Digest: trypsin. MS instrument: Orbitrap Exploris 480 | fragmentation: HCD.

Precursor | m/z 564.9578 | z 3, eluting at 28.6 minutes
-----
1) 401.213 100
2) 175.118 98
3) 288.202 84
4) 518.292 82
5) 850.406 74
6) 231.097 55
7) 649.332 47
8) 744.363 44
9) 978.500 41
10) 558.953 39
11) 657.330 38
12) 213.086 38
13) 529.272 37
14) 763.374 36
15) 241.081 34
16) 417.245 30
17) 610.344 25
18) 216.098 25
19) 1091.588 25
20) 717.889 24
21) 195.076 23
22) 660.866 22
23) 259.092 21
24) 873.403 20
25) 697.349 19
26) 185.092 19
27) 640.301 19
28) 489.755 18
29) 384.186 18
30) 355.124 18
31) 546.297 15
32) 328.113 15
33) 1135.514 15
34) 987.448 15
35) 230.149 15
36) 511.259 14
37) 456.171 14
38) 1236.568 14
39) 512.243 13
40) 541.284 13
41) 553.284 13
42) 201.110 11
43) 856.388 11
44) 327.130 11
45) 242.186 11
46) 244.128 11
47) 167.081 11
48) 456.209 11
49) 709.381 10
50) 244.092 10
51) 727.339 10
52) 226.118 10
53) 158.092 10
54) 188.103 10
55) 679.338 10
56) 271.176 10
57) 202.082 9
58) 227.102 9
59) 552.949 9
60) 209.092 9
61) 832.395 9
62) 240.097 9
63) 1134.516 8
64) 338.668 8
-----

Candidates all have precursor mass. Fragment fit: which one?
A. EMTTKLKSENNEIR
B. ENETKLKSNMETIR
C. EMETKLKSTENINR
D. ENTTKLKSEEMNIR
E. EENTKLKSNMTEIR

E, peptide EENTKLKSNMTEIR.

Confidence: very high
Interpreted peaks: 158.092 is y1-NH3+; 175.118 is y1+; 188.103 is internal-NT-CO; 202.082 is internal-SN; 216.098 is internal-NT; 230.149 is internal-TK; 231.097 is a2+; 241.081 is b2-H2O+; 242.186 is internal-KL; 244.092 is internal-EN; 259.092 is b2+; 271.176 is y2-NH3+; 288.202 is y2+; 355.124 is b3-H2O+; 417.245 is y3+; 456.171 is b4-H2O+; 489.755 is y8++; 518.292 is y4+; 546.297 is y9++; 558.953 is p-H2O+++; 610.344 is y10++; 649.332 is y5+; 660.866 is y11++; 697.349 is b6-H2O+; 709.381 is y12-NH3++; 717.889 is y12++; 763.374 is y6+; 832.395 is y7-H2O+; 850.406 is y7+; 978.500 is y8+; 1091.588 is y9+